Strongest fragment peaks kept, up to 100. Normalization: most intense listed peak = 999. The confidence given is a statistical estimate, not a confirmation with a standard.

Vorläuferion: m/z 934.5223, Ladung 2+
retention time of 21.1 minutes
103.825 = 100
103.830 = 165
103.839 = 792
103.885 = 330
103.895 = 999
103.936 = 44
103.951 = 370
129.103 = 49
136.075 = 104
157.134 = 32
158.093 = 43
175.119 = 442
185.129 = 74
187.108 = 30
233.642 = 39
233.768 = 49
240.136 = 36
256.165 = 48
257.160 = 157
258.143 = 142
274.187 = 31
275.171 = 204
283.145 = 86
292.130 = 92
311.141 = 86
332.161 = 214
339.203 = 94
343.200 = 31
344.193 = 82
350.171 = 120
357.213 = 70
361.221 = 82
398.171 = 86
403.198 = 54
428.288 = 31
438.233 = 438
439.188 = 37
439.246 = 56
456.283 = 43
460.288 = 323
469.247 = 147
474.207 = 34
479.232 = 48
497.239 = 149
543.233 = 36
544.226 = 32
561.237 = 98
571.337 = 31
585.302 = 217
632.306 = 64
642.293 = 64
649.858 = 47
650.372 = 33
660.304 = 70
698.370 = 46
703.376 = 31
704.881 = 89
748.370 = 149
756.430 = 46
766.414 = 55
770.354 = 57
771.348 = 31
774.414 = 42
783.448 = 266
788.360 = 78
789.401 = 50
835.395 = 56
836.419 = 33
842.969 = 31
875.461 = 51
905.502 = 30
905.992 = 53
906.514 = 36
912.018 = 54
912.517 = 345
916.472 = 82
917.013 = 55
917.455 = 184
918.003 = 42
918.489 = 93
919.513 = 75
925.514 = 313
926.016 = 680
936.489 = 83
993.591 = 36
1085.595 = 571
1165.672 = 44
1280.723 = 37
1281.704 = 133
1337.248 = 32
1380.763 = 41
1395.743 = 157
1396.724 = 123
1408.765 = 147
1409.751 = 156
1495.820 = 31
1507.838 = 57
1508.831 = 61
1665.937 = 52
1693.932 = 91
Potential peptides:
1. IAATVNGRPITANEVSVR: high
PTMs: none; Chemical formula: C79H138N26O26; Calculated monoisotopic mass: 1867.0276 Da; Mass error: +1.3 ppm; Share of listed intensity explained: 38%; Bonds covered: 13 of 17; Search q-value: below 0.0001; Measured neutral mass: 1867.030 Da; Residues the ladder does not order: I1-A2, G7-R8, P9-I10, N13-E14
Marked peaks: a2 = 157.134; y1-17 = 158.093; y1 = 175.119; b2 = 185.129; b3 = 256.165; y2-17 = 257.160; y2 = 274.187; b4-18 = 339.203; internal-AATV = 343.200; y3-17 = 344.193; b4 = 357.213; y3 = 361.221; a5 = 428.288; b5 = 456.283; y4 = 460.288; y12(2+) = 649.858; y13-17(2+) = 698.370; y6 = 703.376; b14(2+) = 704.881; y14(2+) = 756.430; b8-17 = 766.414; y7 = 774.414; b8 = 783.448; y8 = 875.461; precursor-18(2+) = 925.514; precursor-17(2+) = 926.016; b10 = 993.591; y10 = 1085.595; b12 = 1165.672; y12-18 = 1280.723; y12-17 = 1281.704; a14 = 1380.763; y13-17 = 1395.743; b14 = 1408.765; b15 = 1507.838; b15+i = 1508.831; a17 = 1665.937; b17 = 1693.932

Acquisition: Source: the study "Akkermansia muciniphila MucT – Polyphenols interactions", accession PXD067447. The origin of the sample is Akkermansia muciniphila ATCC BAA-835. Experimental condition: strain: MucT (ATCC BAA-835); material: cells; medium: basal medium; treatment: vehicle control; time: 12 h. Protease for the digest: trypsin. Fragmentation was carried out by HCD, with Orbitrap Exploris 480 as the instrument.